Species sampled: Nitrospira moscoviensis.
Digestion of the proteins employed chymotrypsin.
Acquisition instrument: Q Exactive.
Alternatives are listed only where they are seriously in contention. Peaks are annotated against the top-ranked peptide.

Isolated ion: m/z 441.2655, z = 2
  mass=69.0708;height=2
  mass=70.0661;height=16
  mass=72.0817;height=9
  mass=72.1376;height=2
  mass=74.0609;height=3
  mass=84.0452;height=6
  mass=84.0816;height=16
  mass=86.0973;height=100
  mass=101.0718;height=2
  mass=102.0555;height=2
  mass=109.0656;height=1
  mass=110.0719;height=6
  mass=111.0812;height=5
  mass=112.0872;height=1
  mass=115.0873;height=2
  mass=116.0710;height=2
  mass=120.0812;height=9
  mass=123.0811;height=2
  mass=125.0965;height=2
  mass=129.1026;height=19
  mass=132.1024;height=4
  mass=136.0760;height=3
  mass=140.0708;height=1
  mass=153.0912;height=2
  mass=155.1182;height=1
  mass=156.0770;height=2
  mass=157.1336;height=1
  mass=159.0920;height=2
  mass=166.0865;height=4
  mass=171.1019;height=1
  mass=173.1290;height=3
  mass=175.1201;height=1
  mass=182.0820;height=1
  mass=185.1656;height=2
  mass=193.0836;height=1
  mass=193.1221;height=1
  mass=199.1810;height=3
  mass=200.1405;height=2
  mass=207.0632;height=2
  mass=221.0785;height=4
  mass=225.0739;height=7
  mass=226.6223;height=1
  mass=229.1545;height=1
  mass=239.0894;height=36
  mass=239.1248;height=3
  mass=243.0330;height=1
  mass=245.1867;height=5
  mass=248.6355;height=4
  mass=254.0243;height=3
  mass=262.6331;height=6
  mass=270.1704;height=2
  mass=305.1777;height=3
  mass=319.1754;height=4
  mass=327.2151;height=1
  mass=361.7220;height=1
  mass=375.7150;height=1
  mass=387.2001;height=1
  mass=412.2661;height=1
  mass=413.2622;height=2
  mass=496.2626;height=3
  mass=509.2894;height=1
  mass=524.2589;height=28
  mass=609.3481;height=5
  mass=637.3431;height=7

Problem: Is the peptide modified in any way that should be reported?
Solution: The answer is no.

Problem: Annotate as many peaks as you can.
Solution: a1 = 74.0609; immonium E-H2O = 84.0452; immonium L/I = 86.0973; immonium E = 102.0555; immonium H = 110.0719; immonium R-NH3 = 112.0872; y1 = 132.1024; y2 = 245.1867; b4++ = 262.6331; b5++ = 319.1754; b6++ = 375.7150; b3 = 387.2001; a4 = 496.2626; b4 = 524.2589; a5 = 609.3481; b5 = 637.3431

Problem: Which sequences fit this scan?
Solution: TREHILL
Est. probability: 85%
Lower-ranked matches: anything else - 15%

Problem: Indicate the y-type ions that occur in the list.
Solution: y1 and y2.

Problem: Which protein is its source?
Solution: Elongation factor Tu (tufB, A0A0K2G9S8), residues 121 to 127.

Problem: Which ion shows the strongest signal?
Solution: The signal at m/z 86.0973 corresponds to immonium L/I, namely the immonium ion of leucine or isoleucine.